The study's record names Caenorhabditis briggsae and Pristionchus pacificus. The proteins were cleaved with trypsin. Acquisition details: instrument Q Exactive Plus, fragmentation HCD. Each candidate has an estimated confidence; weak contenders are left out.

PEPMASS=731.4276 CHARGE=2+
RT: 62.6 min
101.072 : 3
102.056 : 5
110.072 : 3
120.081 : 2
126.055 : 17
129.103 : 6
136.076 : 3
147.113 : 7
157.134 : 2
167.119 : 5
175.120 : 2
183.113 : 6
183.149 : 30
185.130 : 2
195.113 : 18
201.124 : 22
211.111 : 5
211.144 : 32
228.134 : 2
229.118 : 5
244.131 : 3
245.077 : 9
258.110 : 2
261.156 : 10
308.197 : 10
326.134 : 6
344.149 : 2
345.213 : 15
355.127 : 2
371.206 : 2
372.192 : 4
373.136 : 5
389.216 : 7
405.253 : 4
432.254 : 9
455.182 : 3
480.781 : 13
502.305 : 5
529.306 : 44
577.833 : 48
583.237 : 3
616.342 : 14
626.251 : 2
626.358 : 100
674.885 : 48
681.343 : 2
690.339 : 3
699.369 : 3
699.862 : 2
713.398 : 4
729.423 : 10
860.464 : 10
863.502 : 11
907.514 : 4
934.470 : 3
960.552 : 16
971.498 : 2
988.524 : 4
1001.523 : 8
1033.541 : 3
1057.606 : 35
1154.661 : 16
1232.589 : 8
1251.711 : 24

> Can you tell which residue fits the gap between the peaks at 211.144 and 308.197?
The distance between the peaks is 97.053, which fits the residue mass of proline (P), 97.053.

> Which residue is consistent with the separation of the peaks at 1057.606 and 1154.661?
Observed 97.055, residue mass 97.053, matched to proline (P).

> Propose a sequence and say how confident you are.
LPPPPPPPPVQPTK
Posterior probability: 99%
Lower-ranked matches: nothing close

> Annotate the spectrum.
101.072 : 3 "Q immonium"
102.056 : 5 "unassigned"
110.072 : 3 "unassigned"
120.081 : 2 "unassigned"
126.055 : 17 "unassigned"
129.103 : 6 "y1-H2O"
136.076 : 3 "unassigned"
147.113 : 7 "y1"
157.134 : 2 "unassigned"
167.119 : 5 "PP-CO internal"
175.120 : 2 "unassigned"
183.113 : 6 "unassigned"
183.149 : 30 "a2"
185.130 : 2 "unassigned"
195.113 : 18 "PP internal"
201.124 : 22 "unassigned"
211.111 : 5 "unassigned"
211.144 : 32 "b2"
228.134 : 2 "VQ internal"
229.118 : 5 "unassigned"
244.131 : 3 "unassigned"
245.077 : 9 "unassigned"
258.110 : 2 "unassigned"
261.156 : 10 "unassigned"
308.197 : 10 "b3"
326.134 : 6 "unassigned"
344.149 : 2 "unassigned"
345.213 : 15 "y3"
355.127 : 2 "unassigned"
371.206 : 2 "unassigned"
372.192 : 4 "unassigned"
373.136 : 5 "unassigned"
389.216 : 7 "PPPP internal"
405.253 : 4 "b4"
432.254 : 9 "y8^2"
455.182 : 3 "unassigned"
480.781 : 13 "y9^2"
502.305 : 5 "b5"
529.306 : 44 "y10^2"
577.833 : 48 "y11^2"
583.237 : 3 "unassigned"
616.342 : 14 "PPPPVQ internal"
626.251 : 2 "unassigned"
626.358 : 100 "y12^2"
674.885 : 48 "y13^2"
681.343 : 2 "unassigned"
690.339 : 3 "unassigned"
699.369 : 3 "unassigned"
699.862 : 2 "unassigned"
713.398 : 4 "unassigned"
729.423 : 10 "unassigned"
860.464 : 10 "unassigned"
863.502 : 11 "y8"
907.514 : 4 "unassigned"
934.470 : 3 "unassigned"
960.552 : 16 "y9"
971.498 : 2 "unassigned"
988.524 : 4 "unassigned"
1001.523 : 8 "unassigned"
1033.541 : 3 "unassigned"
1057.606 : 35 "y10"
1154.661 : 16 "y11"
1232.589 : 8 "unassigned"
1251.711 : 24 "y12"

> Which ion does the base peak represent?
It is y12^2 at m/z 626.358: the last 12 residues (PPPPPPPVQPTK), charge 2+.

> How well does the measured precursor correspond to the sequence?
Calc. m/z 731.4268, error +1.0 ppm.

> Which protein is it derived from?
Uncharacterized protein (WBGene00113968, A0A2A6BKQ8, Pristionchus pacificus), residues 233 to 246.

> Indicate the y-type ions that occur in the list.
y1, y3, y8, y9, y10, y11, y12 and y13.